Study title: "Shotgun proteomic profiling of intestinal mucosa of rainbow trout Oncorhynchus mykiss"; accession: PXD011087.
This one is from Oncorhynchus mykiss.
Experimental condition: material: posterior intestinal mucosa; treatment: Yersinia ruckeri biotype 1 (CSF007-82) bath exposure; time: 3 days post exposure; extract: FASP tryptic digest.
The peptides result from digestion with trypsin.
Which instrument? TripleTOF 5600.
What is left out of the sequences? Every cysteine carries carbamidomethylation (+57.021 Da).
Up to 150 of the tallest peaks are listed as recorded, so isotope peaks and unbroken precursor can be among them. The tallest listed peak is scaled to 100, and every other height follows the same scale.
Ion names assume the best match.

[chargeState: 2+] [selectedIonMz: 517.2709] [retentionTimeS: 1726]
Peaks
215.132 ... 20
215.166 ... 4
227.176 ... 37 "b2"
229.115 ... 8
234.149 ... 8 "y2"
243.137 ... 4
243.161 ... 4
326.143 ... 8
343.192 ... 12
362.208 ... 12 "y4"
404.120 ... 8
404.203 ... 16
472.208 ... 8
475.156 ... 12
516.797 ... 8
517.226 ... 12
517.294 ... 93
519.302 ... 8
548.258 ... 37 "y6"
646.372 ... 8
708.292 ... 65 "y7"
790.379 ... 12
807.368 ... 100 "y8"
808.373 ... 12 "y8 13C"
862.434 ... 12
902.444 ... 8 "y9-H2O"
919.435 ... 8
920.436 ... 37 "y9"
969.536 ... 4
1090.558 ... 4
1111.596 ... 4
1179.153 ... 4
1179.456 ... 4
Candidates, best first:
* LLVCGEGASK - very high
Modified residues: only the fixed ones | Intensity explained: 52% | Bonds covered: 6 of 9